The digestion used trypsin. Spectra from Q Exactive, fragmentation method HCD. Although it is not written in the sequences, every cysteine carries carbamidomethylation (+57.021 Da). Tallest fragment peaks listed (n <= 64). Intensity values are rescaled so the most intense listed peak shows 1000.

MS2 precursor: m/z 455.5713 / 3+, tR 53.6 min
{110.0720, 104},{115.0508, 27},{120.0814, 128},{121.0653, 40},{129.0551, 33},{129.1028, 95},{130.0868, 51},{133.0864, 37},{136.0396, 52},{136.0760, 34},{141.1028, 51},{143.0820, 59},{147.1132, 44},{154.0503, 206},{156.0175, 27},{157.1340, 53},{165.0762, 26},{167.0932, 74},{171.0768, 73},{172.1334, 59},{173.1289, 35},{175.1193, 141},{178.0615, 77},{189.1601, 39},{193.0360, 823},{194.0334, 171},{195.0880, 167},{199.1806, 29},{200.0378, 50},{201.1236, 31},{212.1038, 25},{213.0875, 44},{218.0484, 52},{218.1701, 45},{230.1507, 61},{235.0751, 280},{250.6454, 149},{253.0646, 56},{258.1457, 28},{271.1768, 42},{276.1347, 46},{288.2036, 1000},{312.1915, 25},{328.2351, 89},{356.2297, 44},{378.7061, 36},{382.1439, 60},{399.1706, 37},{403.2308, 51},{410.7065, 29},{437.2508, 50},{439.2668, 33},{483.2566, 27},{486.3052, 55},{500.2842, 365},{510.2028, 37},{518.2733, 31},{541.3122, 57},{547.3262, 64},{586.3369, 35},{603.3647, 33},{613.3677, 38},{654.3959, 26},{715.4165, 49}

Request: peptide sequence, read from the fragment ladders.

The uncharged mass of the precursor at m/z 455.5713 (3+) is 1363.692 Da.

Reading the y ions from the C-terminus, with water plus a proton (19.018) as the start:
y1 175.1193: +156.1015 = R
y2 288.2036: +113.0843 = L/I
y3 403.2308: +115.0272 = D
y4 500.2842: +97.0534 = P
y5 613.3677: +113.0835 = L/I
From the final y ion to the whole peptide (MH+): 751.33 = a gap (residues unknown)

Starting from a proton (1.007), the b series reads from the N-terminus:
b2 235.0751: +234.0678 = a gap (could be M(+15.99) + S, in either order)
b3 382.1439: +147.0688 = F
b4 510.2028: +128.0589 = Q

The complement of y 613.3677 lies 242.14 from b 510.2028: a gap (could be E + L/I, or K + N, in either order)

That gives [234.0678 Da]FQ[242.14 Da]LPDLR; these steps do not settle the rest. L stands for leucine or isoleucine, which have the same mass.

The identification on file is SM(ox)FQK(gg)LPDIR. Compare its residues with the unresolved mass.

SM(ox) weighs 234.067, for the gap of 234.0678.
K(gg) weighs 242.138, for the gap of 242.14.
Peptide mass: 1363.692 Da (calculated).

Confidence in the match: very high, 99%
Identified fragments: 120.0814 imm F; 171.0768 b2-CH4SO; 175.1193 y1; 235.0751 b2; 250.6454 y4++; 271.1768 y2-NH3; 288.2036 y2; 382.1439 b3; 403.2308 y3; 483.2566 y4-NH3; 500.2842 y4; 510.2028 b4; 518.2733 internal FQK(gg); 613.3677 y5